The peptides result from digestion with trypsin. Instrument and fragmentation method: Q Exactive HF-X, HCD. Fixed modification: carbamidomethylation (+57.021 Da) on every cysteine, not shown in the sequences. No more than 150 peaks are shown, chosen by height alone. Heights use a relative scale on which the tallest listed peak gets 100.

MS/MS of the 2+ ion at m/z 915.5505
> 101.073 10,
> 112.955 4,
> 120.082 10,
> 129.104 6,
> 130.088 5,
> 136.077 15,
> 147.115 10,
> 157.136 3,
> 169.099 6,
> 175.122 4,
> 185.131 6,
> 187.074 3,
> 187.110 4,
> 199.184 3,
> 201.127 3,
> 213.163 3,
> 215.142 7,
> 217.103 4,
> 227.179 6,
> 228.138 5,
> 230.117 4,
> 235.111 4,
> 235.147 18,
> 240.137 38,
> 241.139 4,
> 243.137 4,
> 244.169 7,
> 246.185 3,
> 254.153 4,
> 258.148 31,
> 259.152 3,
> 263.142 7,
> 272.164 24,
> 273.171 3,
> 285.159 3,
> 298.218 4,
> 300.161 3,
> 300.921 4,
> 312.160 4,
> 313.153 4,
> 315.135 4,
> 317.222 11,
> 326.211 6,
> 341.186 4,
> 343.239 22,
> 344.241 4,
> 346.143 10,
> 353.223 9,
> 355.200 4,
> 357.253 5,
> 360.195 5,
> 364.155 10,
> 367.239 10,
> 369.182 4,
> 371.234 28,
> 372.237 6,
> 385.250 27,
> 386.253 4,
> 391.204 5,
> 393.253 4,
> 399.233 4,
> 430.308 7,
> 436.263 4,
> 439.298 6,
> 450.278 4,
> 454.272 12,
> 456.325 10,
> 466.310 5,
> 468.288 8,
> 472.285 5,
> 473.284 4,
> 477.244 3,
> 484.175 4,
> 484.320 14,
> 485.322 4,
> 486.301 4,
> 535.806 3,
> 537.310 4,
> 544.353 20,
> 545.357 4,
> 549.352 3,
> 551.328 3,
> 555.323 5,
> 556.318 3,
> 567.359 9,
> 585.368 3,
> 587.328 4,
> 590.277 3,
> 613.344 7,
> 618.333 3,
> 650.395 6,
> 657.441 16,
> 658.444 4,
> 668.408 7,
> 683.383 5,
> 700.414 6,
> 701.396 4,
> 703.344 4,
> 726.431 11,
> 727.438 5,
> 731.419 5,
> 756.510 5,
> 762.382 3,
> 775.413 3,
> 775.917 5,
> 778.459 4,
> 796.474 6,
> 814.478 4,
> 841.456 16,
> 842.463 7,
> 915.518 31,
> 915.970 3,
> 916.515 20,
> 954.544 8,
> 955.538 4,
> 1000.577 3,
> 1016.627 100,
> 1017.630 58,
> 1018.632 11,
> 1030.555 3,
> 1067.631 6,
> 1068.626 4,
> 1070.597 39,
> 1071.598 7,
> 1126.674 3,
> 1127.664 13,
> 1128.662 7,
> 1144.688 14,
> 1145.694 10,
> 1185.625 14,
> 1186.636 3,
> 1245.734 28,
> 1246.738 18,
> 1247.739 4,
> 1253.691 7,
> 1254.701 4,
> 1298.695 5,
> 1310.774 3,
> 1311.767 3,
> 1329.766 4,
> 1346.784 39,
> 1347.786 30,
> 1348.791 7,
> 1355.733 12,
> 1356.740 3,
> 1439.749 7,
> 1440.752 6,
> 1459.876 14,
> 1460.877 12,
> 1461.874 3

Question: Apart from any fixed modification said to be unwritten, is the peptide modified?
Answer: No, nothing to report.

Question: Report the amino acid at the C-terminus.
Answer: Lysine (K)

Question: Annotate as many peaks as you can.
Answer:
147.12 → y1 +K
317.22 → y3 +GL
430.31 → y4 +L
544.35 → y5 +N
657.44 → y6 +I
756.51 → y7 +V
1016.63 → y9 +PY
1144.69 → y10 +Q
1245.73 → y11 +T
1346.78 → y12 +T
1459.88 → y13 +L
187.11 → b2 +VS
258.15 → b3 +A
371.23 → b4 +L
484.32 → b5 +L
585.37 → b6 +T
814.48 → b8 +TQ
129.10 → y1-18
130.09 → y1-17
1127.66 → y10-17
1329.77 → y12-17
169.10 → b2-18
240.14 → b3-18
353.22 → b4-18
466.31 → b5-18
567.36 → b6-18
668.41 → b7-18
796.47 → b8-18
343.24 → a4
456.33 → a5
157.14 → int AL-28
185.13 → int AL
199.18 → int LL-28
213.16 → int VI
215.14 → int LT
227.18 → int LL
228.14 → int IN
230.12 → int TQ
235.15 → int YV-28
254.15 → int SAL-18
263.14 → int YV
272.16 → int SAL
285.16 → int NLG
298.22 → int ALL
360.20 → int PYV
385.25 → int SALL
473.28 → int PYVI
587.33 → int PYVIN
700.41 → int PYVINL
101.07 → Imm-Q
136.08 → Imm-Y
241.14 → b3-18 M+1
259.15 → b3 M+1
273.17 → int SAL M+1
344.24 → a4 M+1
372.24 → b4 M+1
386.25 → int SALL M+1
485.32 → b5 M+1
545.36 → y5 M+1
658.44 → y6 M+1
1017.63 → y9 M+1
1018.63 → y9 M+2
1128.66 → y10-17 M+1
1145.69 → y10 M+1
1246.74 → y11 M+1
1247.74 → y11 M+2
1347.79 → y12 M+1
1348.79 → y12 M+2
1460.88 → y13 M+1
1461.87 → y13 M+2

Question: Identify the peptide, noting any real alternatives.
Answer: VSALLTTQPYVINLGLK
Match probability: 99%
Competing matches: nothing close
Likely co-fragmented peptide: FSELGLDPELLQSVER (2+, m/z 916.49): y1 175.12, b2 235.11, b3 364.16, b4 477.24, y5 618.33, y6 731.42, b7 762.38, y9 1070.60, y10 1185.63, y12 1355.73